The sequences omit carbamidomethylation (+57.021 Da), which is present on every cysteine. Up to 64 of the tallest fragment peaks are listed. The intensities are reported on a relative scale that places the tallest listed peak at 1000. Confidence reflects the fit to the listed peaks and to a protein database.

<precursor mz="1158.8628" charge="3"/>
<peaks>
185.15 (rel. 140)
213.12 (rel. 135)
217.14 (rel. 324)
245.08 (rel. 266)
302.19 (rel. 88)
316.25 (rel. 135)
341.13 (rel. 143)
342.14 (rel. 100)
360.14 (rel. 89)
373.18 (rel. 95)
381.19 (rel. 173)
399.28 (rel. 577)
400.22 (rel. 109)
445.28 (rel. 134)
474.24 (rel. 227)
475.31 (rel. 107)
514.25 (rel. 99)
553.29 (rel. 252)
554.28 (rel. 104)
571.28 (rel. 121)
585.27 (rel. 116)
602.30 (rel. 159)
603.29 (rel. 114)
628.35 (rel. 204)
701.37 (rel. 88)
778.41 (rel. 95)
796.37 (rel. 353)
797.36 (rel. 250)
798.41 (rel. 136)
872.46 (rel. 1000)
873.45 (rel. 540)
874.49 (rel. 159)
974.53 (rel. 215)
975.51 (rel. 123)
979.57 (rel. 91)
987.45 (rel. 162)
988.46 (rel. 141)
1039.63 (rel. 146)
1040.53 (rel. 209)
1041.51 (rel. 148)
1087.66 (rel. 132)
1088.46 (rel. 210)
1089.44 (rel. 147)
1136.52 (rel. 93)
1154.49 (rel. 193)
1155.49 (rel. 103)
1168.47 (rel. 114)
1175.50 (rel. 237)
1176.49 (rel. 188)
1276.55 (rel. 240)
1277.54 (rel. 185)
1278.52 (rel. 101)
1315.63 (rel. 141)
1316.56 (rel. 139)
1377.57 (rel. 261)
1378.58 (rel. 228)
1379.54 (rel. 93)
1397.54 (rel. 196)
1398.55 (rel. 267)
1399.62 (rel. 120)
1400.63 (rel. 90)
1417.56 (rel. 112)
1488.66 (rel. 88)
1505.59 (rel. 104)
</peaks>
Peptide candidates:
1. GADPFK(+8)GDPFQNDPFAEQQTTSTDPFGGDPFK(+8) (high)
Modified residues: a heavy SILAC label on K6 and a heavy SILAC label on K32
Molecular formula: C143[13C]12H216N34[15N]4O53
Monoisotopic mass: 3473.5659 Da
Precursor error: +0.2 ppm
Intensity explained: 59%
Bonds covered: 17 of 31
Measured neutral mass: 3473.567 Da
Assigned peaks: 872.46 y8 | 399.28 y3 | 873.45 y8 iso1 | 796.37 b8 | 1377.57 y13 | 553.29 y5-H2O | 1276.55 y12 | 1175.50 y11 | 1378.58 y13 iso1 | 1088.46 y10 | 1040.53 b10 | 628.35 y6 | 1397.54 b13 or y25 2+ | 1154.49 y21 2+ | 1176.49 y11 iso1 | 1277.54 y12 iso1 | 381.19 y3-H2O | 987.45 y9 | 1041.51 b10 iso1 | 1089.44 y10 iso1 | 1039.63 y19 2+ | 341.13 b4 | 571.28 y5 | 585.27 b11 2+ | 1168.47 b11 | 400.22 y3 iso1 | 1505.59 y14 | 514.25 y4 | 778.41 b8-H2O | 302.19 y2 | 1488.66 y14-NH3

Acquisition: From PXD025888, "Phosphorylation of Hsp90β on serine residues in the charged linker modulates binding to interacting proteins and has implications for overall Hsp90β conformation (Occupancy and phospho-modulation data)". Species sampled: Homo sapiens. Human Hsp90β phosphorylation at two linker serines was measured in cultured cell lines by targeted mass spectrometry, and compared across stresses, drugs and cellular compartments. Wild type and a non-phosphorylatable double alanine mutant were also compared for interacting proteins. What were the spectra measured on? Orbitrap Fusion. Fragment m/z values are accurate only to about 0.5.